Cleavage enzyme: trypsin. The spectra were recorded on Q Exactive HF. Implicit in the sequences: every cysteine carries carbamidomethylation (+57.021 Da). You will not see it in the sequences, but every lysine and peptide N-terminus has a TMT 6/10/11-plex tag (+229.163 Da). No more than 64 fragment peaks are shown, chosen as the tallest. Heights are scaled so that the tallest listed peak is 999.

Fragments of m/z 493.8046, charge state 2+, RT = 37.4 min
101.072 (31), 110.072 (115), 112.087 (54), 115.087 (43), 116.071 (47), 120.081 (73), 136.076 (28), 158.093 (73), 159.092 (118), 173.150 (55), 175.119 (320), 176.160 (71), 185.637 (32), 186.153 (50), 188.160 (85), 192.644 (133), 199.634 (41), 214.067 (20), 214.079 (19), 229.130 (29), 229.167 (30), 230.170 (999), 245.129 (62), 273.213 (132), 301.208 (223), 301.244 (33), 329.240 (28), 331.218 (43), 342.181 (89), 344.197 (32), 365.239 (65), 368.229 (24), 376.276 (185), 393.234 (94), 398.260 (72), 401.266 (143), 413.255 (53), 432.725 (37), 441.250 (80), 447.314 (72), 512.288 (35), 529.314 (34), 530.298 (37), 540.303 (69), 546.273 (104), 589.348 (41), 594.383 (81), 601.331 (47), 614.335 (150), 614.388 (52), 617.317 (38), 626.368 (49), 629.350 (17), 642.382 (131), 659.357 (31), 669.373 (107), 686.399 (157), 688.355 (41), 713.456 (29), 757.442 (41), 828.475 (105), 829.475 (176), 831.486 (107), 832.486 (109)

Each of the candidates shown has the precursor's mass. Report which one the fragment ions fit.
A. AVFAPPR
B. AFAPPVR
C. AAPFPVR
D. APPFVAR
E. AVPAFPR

Answer: D

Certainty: fairly high, 90%
Assigned peaks:
230.170,whole tag
175.119,y1
301.208,b1
686.399,y6
273.213,a1
642.382,b4
669.373,y6-NH3
342.181,internal-PPF
441.250,internal-PPFV
120.081,F immonium
158.093,y1-NH3
398.260,b2
112.087,R-NH3 immonium
614.388,a4
589.348,y5
512.288,internal-PPFVA
344.197,internal-PFV
229.130,y2-NH3